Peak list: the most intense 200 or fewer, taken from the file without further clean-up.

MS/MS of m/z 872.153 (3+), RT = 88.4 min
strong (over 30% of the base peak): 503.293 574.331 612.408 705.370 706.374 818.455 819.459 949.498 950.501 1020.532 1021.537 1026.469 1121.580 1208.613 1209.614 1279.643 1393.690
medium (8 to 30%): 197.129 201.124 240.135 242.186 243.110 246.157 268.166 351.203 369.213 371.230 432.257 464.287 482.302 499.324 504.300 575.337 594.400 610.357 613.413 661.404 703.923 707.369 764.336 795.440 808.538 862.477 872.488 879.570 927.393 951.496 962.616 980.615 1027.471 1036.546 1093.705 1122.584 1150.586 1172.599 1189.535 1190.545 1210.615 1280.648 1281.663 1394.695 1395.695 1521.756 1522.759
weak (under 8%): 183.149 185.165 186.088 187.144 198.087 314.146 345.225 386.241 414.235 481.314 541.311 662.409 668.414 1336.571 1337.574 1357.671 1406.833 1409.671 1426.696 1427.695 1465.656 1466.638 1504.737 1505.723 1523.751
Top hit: LKGTVLPVATIQNASTAMLMAASVAR
Est. probability: 0.99
Modifications: none | Elemental formula: C113H200N32O34S2 | Monoisotopic mass: 2613.4346 Da | Cleavages seen: 19 of 25 | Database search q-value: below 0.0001 | Organism: Mus musculus | Observed mass: 2613.437 Da | Order not fixed by the main ion series: L1-K2, G3-V5, P7-A9, A25-R26
Assignments:
internal-NA 186.088
internal-PV 197.129
internal-TV 201.124
b2 242.186
internal-QN 243.110
y2 246.157
internal-PVA 268.166
internal-QNA 314.146
y3 345.225
internal-PVAT 369.213
internal-GTVL 371.230
internal-KGTV 386.241
internal-ATIQ 414.235
y4 432.257
b5-H2O 481.314
b5-NH3 482.302
b5 499.324
y5 503.293
y5 13C 504.300
y6 574.331
y6 13C 575.337
b6-H2O 594.400
internal-PVATIQ 610.357
b6 612.408
b6 13C 613.413
b14++ 703.923
y7 705.370
y7 13C 706.374
y8 818.455
y8 13C 819.459
b9 879.570
y9 949.498
y9 13C 950.501
b10 980.615
y10 1020.532
y10 13C 1021.537
b11 1093.705
y11 1121.580
y11 13C 1122.584
y12 1208.613
y12 13C 1209.614
y12 13C2 1210.615
y13 1279.643
y13 13C 1280.648
y14 1393.690
y14 13C 1394.695
y14 13C2 1395.695
b14 1406.833
y15-NH3 1504.737
y15 1521.756
y15 13C 1522.759
y15 13C2 1523.751

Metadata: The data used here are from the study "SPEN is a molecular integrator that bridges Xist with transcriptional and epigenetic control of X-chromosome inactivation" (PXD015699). The sample material stems from Mus musculus. Sample conditions: material: nuclear extract; extract: GFP-trap immunoprecipitate. Proteins were digested with trypsin. Run on Q Exactive HF-X, fragmented with HCD.